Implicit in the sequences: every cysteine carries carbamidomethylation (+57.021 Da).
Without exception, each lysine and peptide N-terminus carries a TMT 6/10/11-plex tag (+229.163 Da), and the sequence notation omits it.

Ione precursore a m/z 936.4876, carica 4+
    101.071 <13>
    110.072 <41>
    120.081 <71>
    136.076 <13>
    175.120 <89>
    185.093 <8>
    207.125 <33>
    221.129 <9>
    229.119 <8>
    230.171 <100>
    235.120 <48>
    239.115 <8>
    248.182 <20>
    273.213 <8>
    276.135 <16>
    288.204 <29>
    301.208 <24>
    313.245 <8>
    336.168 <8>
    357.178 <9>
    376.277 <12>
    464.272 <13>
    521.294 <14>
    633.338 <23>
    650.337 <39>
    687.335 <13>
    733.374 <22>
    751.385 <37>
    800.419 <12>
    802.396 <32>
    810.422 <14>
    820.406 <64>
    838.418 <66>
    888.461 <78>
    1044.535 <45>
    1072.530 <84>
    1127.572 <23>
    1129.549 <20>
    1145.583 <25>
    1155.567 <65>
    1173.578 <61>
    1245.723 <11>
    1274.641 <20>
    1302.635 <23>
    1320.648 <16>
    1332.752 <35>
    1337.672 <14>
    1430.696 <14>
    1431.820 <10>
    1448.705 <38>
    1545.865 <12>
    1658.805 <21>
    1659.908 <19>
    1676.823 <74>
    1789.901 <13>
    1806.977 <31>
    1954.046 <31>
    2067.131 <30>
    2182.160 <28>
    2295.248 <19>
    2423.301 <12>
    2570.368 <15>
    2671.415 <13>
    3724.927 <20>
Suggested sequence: AYGETSPHTFQLDLFFNNVSKPSAPVFDR [firm, 99%]
PTMs: only the fixed ones; Formula: C167[13C]8H258N40[15N]2O49; Calculated monoisotopic mass: 3741.9197 Da; Precursor error: +0.4 ppm; Intensity explained: 87%; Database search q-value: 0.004; From protein: Protein virilizer homolog (VIRMA, Q69YN4); Position in protein: 58-86; Taxon: Homo sapiens; Measured neutral mass: 3741.921 Da
Peak annotations:
    101.071 <13> Imm-Q
    110.072 <41> Imm-H
    120.081 <71> Imm-F
    136.076 <13> Imm-Y
    175.120 <89> y1
    185.093 <8> int(SP)
    207.125 <33> int(PH-CO)
    221.129 <9> none
    229.119 <8> int(LD)
    230.171 <100> cleaved tag
    235.120 <48> int(PH)
    239.115 <8> int(HT)
    248.182 <20> none
    273.213 <8> a1
    276.135 <16> int(FQ)
    288.204 <29> none
    301.208 <24> b1
    313.245 <8> none
    336.168 <8> int(PHT)
    357.178 <9> int(QLD)
    376.277 <12> none
    464.272 <13> b2
    521.294 <14> b3
    633.338 <23> y5
    650.337 <39> b4
    687.335 <13> none
    733.374 <22> b5-H2O
    751.385 <37> b5
    800.419 <12> none
    802.396 <32> none
    810.422 <14> a6
    820.406 <64> b6-H2O
    838.418 <66> b6
    888.461 <78> y8
    1044.535 <45> a8
    1072.530 <84> b8
    1127.572 <23> none
    1129.549 <20> none
    1145.583 <25> a9
    1155.567 <65> b9-H2O
    1173.578 <61> b9
    1245.723 <11> y9
    1274.641 <20> none
    1302.635 <23> b10-H2O
    1320.648 <16> b10
    1332.752 <35> y10
    1337.672 <14> none
    1430.696 <14> b11-H2O
    1431.820 <10> y11
    1448.705 <38> b11
    1545.865 <12> y12
    1658.805 <21> b13-H2O
    1659.908 <19> y13
    1676.823 <74> b13
    1789.901 <13> b14
    1806.977 <31> y14
    1954.046 <31> y15
    2067.131 <30> y16
    2182.160 <28> y17
    2295.248 <19> y18
    2423.301 <12> y19
    2570.368 <15> y20
    2671.415 <13> y21
    3724.927 <20> none

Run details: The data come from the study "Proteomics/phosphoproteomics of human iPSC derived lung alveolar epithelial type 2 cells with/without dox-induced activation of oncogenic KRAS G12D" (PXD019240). The sample analysed here came from Homo sapiens. Sample details: strain: iPSC line with NKX2-1 GFP and SFTPC tdTomato reporters; material: iPSC-derived alveolar epithelial type 2 cells; genotype: doxycycline-inducible KRAS G12D in AAVS1; extract: whole proteome; tmt mix: doxycycline vs vehicle. The proteins had been digested by trypsin. Acquired on Q Exactive HF-X. Peaks come from MaxQuant's processed lists, in which most multiply charged fragments are given as 1+.